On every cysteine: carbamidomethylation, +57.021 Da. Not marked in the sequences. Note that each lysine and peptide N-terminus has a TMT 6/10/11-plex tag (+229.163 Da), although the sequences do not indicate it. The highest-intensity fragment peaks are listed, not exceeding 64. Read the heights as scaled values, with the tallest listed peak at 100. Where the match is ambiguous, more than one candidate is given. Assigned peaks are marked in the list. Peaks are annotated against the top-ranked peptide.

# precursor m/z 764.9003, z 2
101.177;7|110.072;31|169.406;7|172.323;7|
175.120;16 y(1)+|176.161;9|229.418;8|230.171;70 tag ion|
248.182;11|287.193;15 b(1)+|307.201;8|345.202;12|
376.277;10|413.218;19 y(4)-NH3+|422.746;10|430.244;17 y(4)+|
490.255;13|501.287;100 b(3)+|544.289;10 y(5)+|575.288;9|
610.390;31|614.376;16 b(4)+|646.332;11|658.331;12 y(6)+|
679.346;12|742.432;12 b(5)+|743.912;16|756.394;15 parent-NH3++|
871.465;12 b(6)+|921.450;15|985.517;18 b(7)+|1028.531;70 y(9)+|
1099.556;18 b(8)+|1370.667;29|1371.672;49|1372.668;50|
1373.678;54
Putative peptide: GVDLQENNPASR 99%
Molecular formula: C60[13C]4H106N19[15N]O23; Calculated mass: 1527.7844 Da; Precursor mass error: +1.1 ppm; Bonds covered: 8 of 11; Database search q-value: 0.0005; Protein: Ras-related protein Rab-5C (RAB5C, P51148); Species: Homo sapiens; Observed mass: 1527.786 Da

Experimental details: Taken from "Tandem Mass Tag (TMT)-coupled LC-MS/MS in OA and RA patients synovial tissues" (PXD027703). Source species: Homo sapiens. Recorded for this sample: run type: fraction series; material: synovial tissue; mixed groups: rheumatoid arthritis pools and osteoarthritis pools; extract: high pH reversed-phase peptide fraction. The protease here was trypsin. Fragmentation by HCD; spectra measured on Q Exactive.